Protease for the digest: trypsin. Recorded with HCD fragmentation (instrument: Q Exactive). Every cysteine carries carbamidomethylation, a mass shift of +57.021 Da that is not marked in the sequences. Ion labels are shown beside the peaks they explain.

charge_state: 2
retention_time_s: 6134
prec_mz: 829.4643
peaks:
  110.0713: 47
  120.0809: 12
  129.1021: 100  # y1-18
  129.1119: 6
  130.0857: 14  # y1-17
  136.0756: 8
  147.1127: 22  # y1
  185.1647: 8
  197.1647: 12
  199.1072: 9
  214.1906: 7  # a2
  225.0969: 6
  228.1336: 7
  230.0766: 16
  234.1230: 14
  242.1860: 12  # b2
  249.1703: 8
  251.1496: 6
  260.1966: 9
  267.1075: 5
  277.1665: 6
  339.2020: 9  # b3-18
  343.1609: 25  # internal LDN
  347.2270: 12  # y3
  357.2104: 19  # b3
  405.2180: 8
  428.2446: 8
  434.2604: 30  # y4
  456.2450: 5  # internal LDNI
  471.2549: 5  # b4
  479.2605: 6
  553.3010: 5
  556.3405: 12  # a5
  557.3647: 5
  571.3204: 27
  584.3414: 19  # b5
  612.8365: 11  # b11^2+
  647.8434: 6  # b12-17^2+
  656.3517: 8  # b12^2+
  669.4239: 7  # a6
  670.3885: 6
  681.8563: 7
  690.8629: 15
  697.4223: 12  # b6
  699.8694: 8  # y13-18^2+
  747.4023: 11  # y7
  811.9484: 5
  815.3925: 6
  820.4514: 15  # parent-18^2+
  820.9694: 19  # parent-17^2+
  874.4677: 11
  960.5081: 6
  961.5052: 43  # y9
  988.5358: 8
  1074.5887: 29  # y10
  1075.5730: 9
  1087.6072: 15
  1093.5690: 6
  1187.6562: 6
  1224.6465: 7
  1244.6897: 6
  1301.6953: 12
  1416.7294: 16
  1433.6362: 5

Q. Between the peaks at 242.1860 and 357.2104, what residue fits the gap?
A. The match is aspartate (D): gap 115.0244, residue mass 115.0269.

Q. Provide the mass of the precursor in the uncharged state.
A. Neutral mass = 2 × (m/z − 1.00728) = 1656.914 Da.

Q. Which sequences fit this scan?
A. KLDNILLTSPESLSK, 0.98